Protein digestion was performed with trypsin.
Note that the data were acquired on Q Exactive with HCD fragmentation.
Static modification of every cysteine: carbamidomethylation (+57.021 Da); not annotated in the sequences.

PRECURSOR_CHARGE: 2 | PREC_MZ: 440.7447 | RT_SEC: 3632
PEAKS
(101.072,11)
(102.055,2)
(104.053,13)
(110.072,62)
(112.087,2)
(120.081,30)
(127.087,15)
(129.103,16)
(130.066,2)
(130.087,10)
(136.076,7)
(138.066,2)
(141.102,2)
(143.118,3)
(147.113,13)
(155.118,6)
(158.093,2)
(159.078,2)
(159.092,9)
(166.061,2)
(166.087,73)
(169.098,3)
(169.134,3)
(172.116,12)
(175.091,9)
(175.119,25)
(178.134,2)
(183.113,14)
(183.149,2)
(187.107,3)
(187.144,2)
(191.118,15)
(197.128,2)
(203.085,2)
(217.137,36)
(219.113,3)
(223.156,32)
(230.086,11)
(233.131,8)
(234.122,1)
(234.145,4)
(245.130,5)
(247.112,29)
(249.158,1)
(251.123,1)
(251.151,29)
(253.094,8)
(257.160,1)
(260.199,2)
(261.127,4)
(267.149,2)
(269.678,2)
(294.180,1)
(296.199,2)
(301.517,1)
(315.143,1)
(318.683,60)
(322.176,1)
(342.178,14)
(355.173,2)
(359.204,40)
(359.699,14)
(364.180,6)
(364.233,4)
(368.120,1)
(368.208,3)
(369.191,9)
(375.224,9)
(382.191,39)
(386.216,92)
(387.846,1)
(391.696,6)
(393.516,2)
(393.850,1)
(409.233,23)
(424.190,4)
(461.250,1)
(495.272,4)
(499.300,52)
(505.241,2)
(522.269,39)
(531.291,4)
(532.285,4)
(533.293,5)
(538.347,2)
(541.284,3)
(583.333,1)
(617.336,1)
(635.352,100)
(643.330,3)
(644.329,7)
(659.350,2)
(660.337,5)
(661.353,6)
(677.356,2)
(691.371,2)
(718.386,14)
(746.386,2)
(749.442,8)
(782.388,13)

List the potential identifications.
MLHIPNR
Assignment confidence: strong

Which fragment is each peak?
386.216 [y3] | 110.072 [imm(H)] | 318.683 [y5^2] | 499.300 [y4] | 382.191 [b3] | 217.137 [a2] | 175.119 [y1] | 104.053 [imm(M)] | 369.191 [y3-NH3] | 375.224 [y6^2] | 749.442 [y6] | 364.180 [b3-H2O] | 245.130 [b2] | 364.233 [int LHI] | 495.272 [b4] | 112.087 [imm(R-NH3)] | 158.093 [y1-NH3]

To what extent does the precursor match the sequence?
The m/z calculates to 440.7447, so the error is -0.1 ppm.

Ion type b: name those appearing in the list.
b2, b3 and b4.